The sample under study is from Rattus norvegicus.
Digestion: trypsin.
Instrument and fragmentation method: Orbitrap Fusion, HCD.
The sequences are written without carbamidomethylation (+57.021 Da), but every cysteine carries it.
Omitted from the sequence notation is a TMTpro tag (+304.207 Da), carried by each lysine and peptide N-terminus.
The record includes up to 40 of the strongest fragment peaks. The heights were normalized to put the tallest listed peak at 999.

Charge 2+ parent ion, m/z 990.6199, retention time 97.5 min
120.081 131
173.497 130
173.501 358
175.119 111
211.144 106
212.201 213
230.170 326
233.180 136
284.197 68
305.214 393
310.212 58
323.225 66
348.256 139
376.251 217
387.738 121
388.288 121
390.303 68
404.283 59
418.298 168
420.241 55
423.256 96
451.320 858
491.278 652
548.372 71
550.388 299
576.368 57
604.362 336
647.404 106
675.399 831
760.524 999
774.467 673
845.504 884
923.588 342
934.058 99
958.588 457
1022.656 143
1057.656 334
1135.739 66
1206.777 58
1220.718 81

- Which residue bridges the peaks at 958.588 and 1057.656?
  The distance between the peaks is 99.068, which fits the residue mass of valine (V), 99.068.

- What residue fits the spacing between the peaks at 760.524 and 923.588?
  The gap amounts to 163.064; the matching residue is tyrosine (Y) at residue mass 163.063.

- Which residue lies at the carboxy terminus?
  It is lysine (K).

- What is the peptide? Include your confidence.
  ADLAVAIVYPLVK
Est. probability: 99%

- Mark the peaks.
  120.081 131 n/a
173.497 130 n/a
173.501 358 n/a
175.119 111 n/a
211.144 106 int. PL
212.201 213 n/a
230.170 326 n/a
233.180 136 n/a
284.197 68 int. LAV
305.214 393 cleaved tag
310.212 58 int. PLV
323.225 66 n/a
348.256 139 a1+
376.251 217 b1+
387.738 121 n/a
388.288 121 n/a
390.303 68 n/a
404.283 59 n/a
418.298 168 n/a
420.241 55 n/a
423.256 96 n/a
451.320 858 y1+
491.278 652 b2+
548.372 71 n/a
550.388 299 y2+
576.368 57 a3+
604.362 336 b3+
647.404 106 a4+
675.399 831 b4+
760.524 999 y4+
774.467 673 b5+
845.504 884 b6+
923.588 342 y5+
934.058 99 n/a
958.588 457 b7+
1022.656 143 y6+
1057.656 334 b8+
1135.739 66 y7+
1206.777 58 y8+
1220.718 81 b9+